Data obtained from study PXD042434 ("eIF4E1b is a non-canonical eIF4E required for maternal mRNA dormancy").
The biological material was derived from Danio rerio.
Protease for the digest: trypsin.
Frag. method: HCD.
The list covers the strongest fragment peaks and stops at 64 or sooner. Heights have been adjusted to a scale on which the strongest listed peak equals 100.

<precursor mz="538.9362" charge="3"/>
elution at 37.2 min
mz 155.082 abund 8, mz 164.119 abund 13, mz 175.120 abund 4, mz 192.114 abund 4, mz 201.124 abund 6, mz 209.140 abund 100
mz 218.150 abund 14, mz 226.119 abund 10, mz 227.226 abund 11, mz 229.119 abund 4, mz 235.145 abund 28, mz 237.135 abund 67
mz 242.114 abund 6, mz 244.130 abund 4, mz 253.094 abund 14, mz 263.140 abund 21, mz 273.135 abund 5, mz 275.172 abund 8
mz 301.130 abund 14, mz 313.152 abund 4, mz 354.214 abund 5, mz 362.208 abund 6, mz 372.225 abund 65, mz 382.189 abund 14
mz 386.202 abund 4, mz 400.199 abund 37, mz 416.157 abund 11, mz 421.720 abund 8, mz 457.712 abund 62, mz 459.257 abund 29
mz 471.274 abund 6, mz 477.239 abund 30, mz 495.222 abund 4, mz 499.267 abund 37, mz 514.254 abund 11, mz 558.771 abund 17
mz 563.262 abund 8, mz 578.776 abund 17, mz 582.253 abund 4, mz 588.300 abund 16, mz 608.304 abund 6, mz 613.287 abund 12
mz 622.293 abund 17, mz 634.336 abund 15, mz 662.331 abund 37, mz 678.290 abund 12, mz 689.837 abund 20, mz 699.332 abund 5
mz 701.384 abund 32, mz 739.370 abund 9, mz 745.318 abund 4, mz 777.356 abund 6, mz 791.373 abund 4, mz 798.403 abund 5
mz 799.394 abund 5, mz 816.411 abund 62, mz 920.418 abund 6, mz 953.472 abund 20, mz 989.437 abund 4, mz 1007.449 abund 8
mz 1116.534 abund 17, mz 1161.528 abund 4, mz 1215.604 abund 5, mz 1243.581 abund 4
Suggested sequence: HVYVYHDLESPGAK (very high, 99%)
Formula: C74H107N19O22
Backbone bonds with an ion: 12 of 13
Organism: Danio rerio
Order not shown by the fragments: A13-K14
Annotated peaks: 218.150 (y2) | 275.172 (y3) | 372.225 (y4) | 459.257 (y5) | 588.300 (y6) | 701.384 (y7) | 816.411 (y8) | 953.472 (y9) | 477.239 (y9(2+)) | 1116.534 (y10) | 558.771 (y10(2+)) | 1215.604 (y11) | 608.304 (y11(2+)) | 689.837 (y12(2+)) | 739.370 (y13(2+)) | 237.135 (b2) | 400.199 (b3) | 499.267 (b4) | 662.331 (b5) | 799.394 (b6) | 457.712 (b7(2+)) | 514.254 (b8(2+)) | 578.776 (b9(2+)) | 1243.581 (b10) | 622.293 (b10(2+)) | 699.332 (b12(2+)) | 201.124 (y2-17) | 354.214 (y4-18) | 798.403 (y8-18) | 382.189 (b3-18) | 613.287 (b10-18(2+)) | 209.140 (a2) | 471.274 (a4) | 634.336 (a5) | 155.082 (internal PG) | 226.119 (internal PGA) | 229.119 (internal DL) | 235.145 (internal VY-28) | 242.114 (internal SPG) | 253.094 (internal HD) | 263.140 (internal VY) | 273.135 (internal YH-28) | 301.130 (internal YH) | 313.152 (internal SPGA) | 362.208 (internal VYV) | 416.157 (internal YHD) | 495.222 (internal HDLE) | 563.262 (internal YVYH)